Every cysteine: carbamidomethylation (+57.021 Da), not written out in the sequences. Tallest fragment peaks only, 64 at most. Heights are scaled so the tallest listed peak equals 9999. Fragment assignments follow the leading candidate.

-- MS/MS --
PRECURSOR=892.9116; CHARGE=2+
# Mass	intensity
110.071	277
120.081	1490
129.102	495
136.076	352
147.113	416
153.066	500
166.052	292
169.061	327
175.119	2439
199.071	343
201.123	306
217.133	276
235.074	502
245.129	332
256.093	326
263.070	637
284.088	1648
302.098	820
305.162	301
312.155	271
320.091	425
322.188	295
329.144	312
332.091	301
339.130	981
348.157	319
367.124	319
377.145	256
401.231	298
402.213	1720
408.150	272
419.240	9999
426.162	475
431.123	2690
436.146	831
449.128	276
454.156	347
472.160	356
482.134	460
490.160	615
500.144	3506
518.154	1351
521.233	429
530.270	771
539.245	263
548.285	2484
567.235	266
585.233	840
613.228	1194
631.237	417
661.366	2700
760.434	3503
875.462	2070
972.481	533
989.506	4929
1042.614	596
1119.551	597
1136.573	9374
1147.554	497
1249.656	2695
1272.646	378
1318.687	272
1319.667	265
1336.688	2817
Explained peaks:
ion	m/z
immonium F	120.081
b2-H2O	169.061
y1	175.119
internal SL	201.123
internal PF-CO	217.133
internal M(+15.99)S	235.074
internal PF	245.129
internal DM(+15.99)	263.070
b3-H2O	284.088
b3	302.098
y2-NH3	305.162
internal GDM(+15.99)	320.091
y2	322.188
internal NDV	329.144
internal M(+15.99)SL	348.157
internal FND	377.145
y3-H2O	401.231
y3-NH3	402.213
y3	419.240
b4-H2O	431.123
b5-H2O	518.154
y4-H2O	530.270
y4	548.285
b6-H2O	631.237
y5	661.366
y6	760.434
y7	875.462
y8-NH3	972.481
y8	989.506
y9-NH3	1119.551
y9	1136.573
y10	1249.656
y11-H2O	1318.687
y11-NH3	1319.667
y11	1336.688
Possible identities: {"EGDM(+15.99)SLFNDVLEPFR": "99%"}
Mods: oxidation on M4
Elemental formula: C78H117N19O27S
Monoisotopic mass: 1783.8087 Da
Mass error: -0.0 ppm
Explained intensity: 79%
Bond coverage: 12 of 14
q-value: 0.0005
Neutral mass: 1783.809 Da
Residues whose order the peaks leave open: E1-D3

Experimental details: Organisms in this study: Spodoptera frugiperda and Trichoplusia ni. Recorded for this sample: strain: Sf21; material: cells; extract: tryptic peptides, high pH reversed-phase prefractionated; method: MaxQuant Andromeda peak list, HCD FTMS. Protein cleavage by trypsin. The software merged each recognised isotope cluster into one peak at charge 1.